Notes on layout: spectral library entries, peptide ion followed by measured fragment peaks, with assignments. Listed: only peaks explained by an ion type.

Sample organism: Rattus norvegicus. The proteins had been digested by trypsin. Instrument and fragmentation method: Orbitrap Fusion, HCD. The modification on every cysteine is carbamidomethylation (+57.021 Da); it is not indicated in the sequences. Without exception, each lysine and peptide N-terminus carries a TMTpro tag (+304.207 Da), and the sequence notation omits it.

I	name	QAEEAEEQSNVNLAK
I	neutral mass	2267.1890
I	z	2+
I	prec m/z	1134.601
305.214 | 3261 tag ion
405.278 | 1673 a1
433.273 | 6318 b1
451.320 | 10000 y1
504.309 | 2056 b2
522.357 | 6181 y2
589.350 | 597 y8++
605.357 | 563 a3
633.352 | 4351 b3
635.440 | 3101 y3
734.401 | 631 a4
749.483 | 3401 y4
762.394 | 5096 b4
833.431 | 2969 b5
848.551 | 1633 y5
934.480 | 779 a6
962.473 | 3288 b6
962.595 | 845 y6
1049.626 | 1610 y7
1091.516 | 3041 b7
1126.089 | 764 prec-NH3++
1177.687 | 499 y8
1219.575 | 1480 b8
1288.593 | 527 b9-H2O
1306.603 | 927 b9
1420.648 | 1134 b10
1519.715 | 1004 b11
//
Assignment confidence: secure, 99%

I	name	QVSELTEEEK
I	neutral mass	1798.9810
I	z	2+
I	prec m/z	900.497
305.214 | 4855 tag ion
405.278 | 2148 a1
433.273 | 10000 b1
451.320 | 5255 y1
504.346 | 934 a2
532.341 | 3522 b2
580.362 | 2159 y2
619.373 | 1626 b3
709.405 | 2012 y3
720.422 | 682 a4
748.416 | 3163 b4
838.446 | 1055 y4
861.500 | 1780 b5
939.495 | 2231 y5
962.547 | 1093 b6
1052.578 | 790 y6
1053.582 | 920 y6 isotope
1091.590 | 858 b7
1092.593 | 1043 b7 isotope
//
Assignment confidence: secure, 99%

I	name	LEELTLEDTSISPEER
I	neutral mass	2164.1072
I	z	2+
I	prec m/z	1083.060
175.119 | 6090 y1
227.103 | 1131 int(PE)
304.162 | 5343 y2
305.214 | 4626 tag ion
356.145 | 743 int(PEE)
390.304 | 4100 a1
418.299 | 6675 b1
513.230 | 2684 y4-NH3
530.257 | 2972 y4
547.341 | 4225 b2
600.261 | 785 y5-NH3
617.289 | 2002 y5
676.384 | 5383 b3
730.372 | 857 y6
789.467 | 3010 b4
817.405 | 1002 y7
818.408 | 1013 y7 isotope
872.504 | 793 b5-H2O
890.515 | 1820 b5
918.452 | 10000 y8
1033.479 | 1754 y9
1074.556 | 1782 prec-NH3++
1162.523 | 1114 y10
1163.526 | 1229 y10 isotope
1247.669 | 1078 b8
1248.672 | 1258 b8 isotope
1275.604 | 1088 y11
1276.609 | 1626 y11 isotope
1376.651 | 1041 y12
//
Assignment confidence: secure, 99%

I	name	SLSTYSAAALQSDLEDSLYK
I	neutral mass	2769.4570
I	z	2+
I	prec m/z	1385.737
305.215 | 4381 tag ion
364.252 | 1203 a1
392.247 | 7219 b1
451.320 | 10000 y1
477.336 | 1637 a2
487.320 | 1028 b2-H2O
505.331 | 4245 b2
574.352 | 802 b3-H2O
592.363 | 4087 b3
614.384 | 6467 y2
665.415 | 790 a4
675.400 | 1623 b4-H2O
693.410 | 3298 b4
727.468 | 1611 y3
814.500 | 3549 y4
828.479 | 1014 a5
838.463 | 1131 b5-H2O
856.473 | 2613 b5
925.494 | 894 b6-H2O
929.527 | 1423 y5
943.506 | 2566 b6
996.531 | 957 b7-H2O
997.535 | 1195 b7-H2O isotope
1014.543 | 2448 b7
1085.580 | 2958 b8
1156.617 | 2033 b9
1157.620 | 2344 b9 isotope
1171.654 | 733 y7
1172.656 | 887 y7 isotope
1269.700 | 879 b10
//
Assignment confidence: secure, 99%

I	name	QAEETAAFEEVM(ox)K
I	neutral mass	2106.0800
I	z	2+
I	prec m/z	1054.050
305.215 | 3582 tag ion
433.273 | 3069 b1
451.320 | 10000 y1
504.310 | 1790 b2
534.357 | 2991 y2-CH4SO
598.357 | 936 y2
633.353 | 2437 b3
633.426 | 1005 y3-CH4SO
762.395 | 2246 b4
863.442 | 1774 b5
934.480 | 1814 b6
1005.518 | 4380 b7
1022.047 | 5259 prec-CH4SO++
1038.582 | 1194 y6-CH4SO
1109.618 | 1368 y7-CH4SO
1152.584 | 1260 b8
1410.672 | 1433 b10
//
Assignment confidence: secure, 99%